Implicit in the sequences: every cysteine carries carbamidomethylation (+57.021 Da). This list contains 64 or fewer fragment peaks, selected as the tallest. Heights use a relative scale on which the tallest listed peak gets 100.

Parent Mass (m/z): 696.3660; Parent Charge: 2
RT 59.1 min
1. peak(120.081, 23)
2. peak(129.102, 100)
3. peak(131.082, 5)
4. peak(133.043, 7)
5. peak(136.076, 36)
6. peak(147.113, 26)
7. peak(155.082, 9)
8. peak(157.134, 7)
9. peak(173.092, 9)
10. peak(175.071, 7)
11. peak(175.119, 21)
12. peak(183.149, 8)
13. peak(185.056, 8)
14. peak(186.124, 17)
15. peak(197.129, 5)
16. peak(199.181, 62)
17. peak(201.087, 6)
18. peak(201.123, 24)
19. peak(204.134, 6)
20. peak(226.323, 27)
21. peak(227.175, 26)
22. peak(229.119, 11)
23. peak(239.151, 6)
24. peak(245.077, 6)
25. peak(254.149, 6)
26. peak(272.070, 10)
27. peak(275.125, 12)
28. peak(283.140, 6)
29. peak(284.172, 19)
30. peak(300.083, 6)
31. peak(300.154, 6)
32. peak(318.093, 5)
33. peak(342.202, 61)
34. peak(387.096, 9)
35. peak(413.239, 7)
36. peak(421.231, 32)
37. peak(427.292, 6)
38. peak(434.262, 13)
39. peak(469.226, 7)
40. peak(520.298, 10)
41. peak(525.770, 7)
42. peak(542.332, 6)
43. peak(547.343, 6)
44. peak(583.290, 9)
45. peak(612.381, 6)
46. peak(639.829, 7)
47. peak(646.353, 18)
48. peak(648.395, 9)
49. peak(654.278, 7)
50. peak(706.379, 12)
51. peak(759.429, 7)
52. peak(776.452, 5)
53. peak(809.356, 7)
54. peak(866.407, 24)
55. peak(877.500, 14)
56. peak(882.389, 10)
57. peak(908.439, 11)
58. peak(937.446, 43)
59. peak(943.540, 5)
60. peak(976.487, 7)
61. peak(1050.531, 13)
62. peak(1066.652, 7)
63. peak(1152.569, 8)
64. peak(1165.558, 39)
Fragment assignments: y1-H2O 129.102, C(cam) immonium 133.043, y1 147.113, a2 199.181, internal LD-CO 201.123, b2 227.175, internal LD 229.119, internal HH 275.125, y2 284.172, internal DIA 300.154, b3 342.202, internal LDIA 413.239, y3 421.231, y7^2 469.226, y4 520.298, y8^2 525.770, y10^2 639.829, y5 706.379, y6 866.407, y7 937.446, y8 1050.531, y9 1165.558
Best match: LLDIACWVHHK
ID confidence: firm
Other contenders: none found
PTMs: only the fixed ones
Error: -0.4 ppm
Explained intensity: 58%
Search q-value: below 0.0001
From protein: Cathepsin D (Ctsd, P24268)
Protein positions: 112-122
Taxon: Rattus norvegicus

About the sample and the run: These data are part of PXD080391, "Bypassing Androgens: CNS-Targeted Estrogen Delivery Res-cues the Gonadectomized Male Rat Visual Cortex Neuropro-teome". Biological source: Rattus norvegicus. Conditions of this sample: strain: Brown Norway; material: visual cortex. Proteolytic enzyme: trypsin. The data come from Orbitrap Exploris 480.